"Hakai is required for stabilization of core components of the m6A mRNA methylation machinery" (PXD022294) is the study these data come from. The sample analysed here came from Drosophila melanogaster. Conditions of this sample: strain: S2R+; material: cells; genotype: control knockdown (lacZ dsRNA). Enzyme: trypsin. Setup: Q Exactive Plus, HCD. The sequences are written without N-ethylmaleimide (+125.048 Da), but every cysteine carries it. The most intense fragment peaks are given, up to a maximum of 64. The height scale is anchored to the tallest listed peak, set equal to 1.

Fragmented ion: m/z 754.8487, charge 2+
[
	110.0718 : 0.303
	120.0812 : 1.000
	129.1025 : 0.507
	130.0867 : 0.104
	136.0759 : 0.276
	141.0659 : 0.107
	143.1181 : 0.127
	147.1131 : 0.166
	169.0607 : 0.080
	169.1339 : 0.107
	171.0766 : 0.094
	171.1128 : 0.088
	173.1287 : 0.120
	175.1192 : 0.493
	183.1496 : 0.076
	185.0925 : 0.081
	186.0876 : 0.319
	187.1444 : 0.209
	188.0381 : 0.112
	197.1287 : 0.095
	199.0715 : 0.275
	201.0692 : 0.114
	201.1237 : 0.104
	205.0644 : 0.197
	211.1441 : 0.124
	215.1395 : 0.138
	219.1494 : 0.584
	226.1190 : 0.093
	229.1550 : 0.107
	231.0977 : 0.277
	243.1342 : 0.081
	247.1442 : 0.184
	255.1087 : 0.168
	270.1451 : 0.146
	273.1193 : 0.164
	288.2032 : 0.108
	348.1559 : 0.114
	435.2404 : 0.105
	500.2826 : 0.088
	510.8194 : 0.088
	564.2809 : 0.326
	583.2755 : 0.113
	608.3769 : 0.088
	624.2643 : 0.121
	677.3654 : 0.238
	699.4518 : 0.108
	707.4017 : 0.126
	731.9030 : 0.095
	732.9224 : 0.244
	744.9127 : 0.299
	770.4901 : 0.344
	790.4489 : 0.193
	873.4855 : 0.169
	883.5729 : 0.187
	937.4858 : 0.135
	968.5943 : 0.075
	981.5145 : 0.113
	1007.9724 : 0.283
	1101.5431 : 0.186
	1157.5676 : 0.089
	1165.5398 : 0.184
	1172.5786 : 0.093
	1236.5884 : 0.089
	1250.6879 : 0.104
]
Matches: {"ANSACM[Oxidation]LIEM[Oxidation]LR": "99%"}
Formula: C61H105N17O21S3; Calculated mass: 1507.6833 Da; Precursor mass error: -0.3 ppm; Backbone bonds with an ion: 10 of 11; Measured neutral mass: 1507.683 Da
Peak annotations:
b2-NH3 169.0607
y1 175.1192
b2 186.0876
b3-H2O 255.1087
b3 273.1193
y2 288.2032
y3 435.2404
y4-CH4SO 500.2826
y4 564.2809
y8++ 583.2755
y5 677.3654
y6 790.4489
y7-CH4SO 873.4855
y7 937.4858
y8-CH4SO 1101.5431
y8 1165.5398
y9-CH4SO 1172.5786
y9 1236.5884